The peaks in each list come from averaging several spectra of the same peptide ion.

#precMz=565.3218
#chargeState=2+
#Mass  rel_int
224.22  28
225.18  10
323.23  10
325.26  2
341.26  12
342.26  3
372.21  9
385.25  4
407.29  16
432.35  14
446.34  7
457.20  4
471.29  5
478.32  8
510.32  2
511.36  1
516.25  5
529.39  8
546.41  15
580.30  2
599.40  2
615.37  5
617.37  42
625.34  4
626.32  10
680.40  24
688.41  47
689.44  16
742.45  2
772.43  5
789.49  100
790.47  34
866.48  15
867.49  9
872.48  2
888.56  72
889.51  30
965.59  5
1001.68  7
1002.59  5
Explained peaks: y3 +WVK = 432.35 | y4 +N = 546.41 | y5 +A = 617.37 | y6 +A = 688.41 | y7 +T = 789.49 | y8 +V = 888.56 | y9 +L = 1001.68 | b3 +QLV = 341.26 | y4-NH3 = 529.39 | y5-H2O = 599.40 | y7-NH3 = 772.43 | b2-H2O = 224.22 | b3-H2O = 323.23 | b7-H2O = 680.40 | b8-H2O = 866.48 | b9-H2O = 965.59 | y6 13C = 689.44 | y7 13C = 790.47 | y8 13C = 889.51 | y9 13C = 1002.59
Proposed sequence: QLVTAANWVK
Posterior probability: 99%
Elemental formula: C52H84N14O14 | Calculated mass: 1128.6291 Da | Cleavages seen: 7 of 9 | Protein: Endoribonuclease YicC (yicC, P23839) | Protein positions: 87-96 | Taxon: Escherichia coli | Residues whose order the peaks leave open: W8-K10

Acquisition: The sample material stems from Escherichia coli. Ions fragmented via HCD. MS2 resolution: low (0.5 m/z tolerance).